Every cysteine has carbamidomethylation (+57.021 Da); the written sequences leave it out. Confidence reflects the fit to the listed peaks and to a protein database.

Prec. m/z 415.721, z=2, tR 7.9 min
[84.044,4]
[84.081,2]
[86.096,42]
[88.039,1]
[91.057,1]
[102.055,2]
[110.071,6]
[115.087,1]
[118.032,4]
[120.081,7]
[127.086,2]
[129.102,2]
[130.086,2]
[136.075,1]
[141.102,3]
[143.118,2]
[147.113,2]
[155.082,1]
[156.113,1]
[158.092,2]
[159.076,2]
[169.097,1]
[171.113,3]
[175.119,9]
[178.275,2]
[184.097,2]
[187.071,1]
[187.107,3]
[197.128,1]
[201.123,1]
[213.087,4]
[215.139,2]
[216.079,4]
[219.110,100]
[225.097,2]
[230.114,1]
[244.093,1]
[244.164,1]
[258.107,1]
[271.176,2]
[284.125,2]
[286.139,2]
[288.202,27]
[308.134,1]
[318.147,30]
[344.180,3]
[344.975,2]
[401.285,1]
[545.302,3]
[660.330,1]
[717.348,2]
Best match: LGDAADIR (0.98)
PTMs: none
Chemical formula: C34H59N11O13
Explained intensity: 32%
Cleavages seen: 5 of 7
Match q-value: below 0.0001
Stretches of unproven order: A4-D6
Peak identities: 86.096 = L/I immonium; 288.202 = y_2+; 175.119 = y_1+; 545.302 = y_5+; 171.113 = b_2+; 271.176 = y_2-NH3+; 717.348 = y_7+; 143.118 = a_2+; 286.139 = b_3+; 158.092 = y_1-NH3+; 258.107 = int. DAA; 88.039 = D immonium; 660.330 = y_6+; 244.093 = int. GDA

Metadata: Species: Homo sapiens. The sample: material: conditioned medium; strain: leader subpopulation. For digestion, trypsin was used. Data were collected with HCD fragmentation on Thermo Orbitrap Fusion Lumos Tribrid.